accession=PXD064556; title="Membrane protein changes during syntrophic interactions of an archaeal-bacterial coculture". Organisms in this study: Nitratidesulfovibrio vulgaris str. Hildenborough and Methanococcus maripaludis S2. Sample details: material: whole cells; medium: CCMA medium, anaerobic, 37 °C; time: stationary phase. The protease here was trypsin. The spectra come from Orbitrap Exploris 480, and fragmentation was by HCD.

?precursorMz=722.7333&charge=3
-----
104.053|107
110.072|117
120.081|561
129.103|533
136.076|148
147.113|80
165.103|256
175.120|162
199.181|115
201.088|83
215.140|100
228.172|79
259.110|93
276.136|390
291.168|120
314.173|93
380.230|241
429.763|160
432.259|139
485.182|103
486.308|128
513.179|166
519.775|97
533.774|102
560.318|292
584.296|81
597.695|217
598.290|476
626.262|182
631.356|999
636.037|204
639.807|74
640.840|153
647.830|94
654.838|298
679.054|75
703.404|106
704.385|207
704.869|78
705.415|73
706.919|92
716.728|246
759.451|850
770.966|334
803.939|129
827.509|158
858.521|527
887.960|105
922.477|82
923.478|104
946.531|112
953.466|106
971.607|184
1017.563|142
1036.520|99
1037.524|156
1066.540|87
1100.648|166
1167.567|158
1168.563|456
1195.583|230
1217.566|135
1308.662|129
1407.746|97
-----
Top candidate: MEDHLKQALEIVKAQASVR, probability 99%
Modified residues: none; Chemical formula: C93H160N28O29S; Monoisotopic mass: 2165.1627 Da; Error: +7.1 ppm; Bond coverage: 14 of 18; From protein: Transcriptional regulator, putative (DVU_3080, Q726M6); Residues: 1-19; Observed mass: 2165.178 Da; Order not fixed by the main ion series: Q7-L9, A16-V18
Ion assignments:
immonium M	104.05
immonium H	110.07
y1	175.12
int. VK	228.17
int. ALE	314.17
y7 2+	380.23
y8 2+	429.76
y4	432.26
a4	485.18
y9 2+	486.31
b4	513.18
b9 2+	533.77
y5	560.32
y16 3+	597.70
b10 2+	598.29
b5	626.26
y6	631.36
y17 3+	636.04
b11 2+	654.84
y18 3+	679.05
y13 2+	706.92
precursor-H2O 3+	716.73
y7	759.45
y14 2+	770.97
b14 2+	803.94
y15 2+	827.51
y8	858.52
y9	971.61
b9	1066.54
y10	1100.65
b10	1195.58
b11	1308.66
b12	1407.75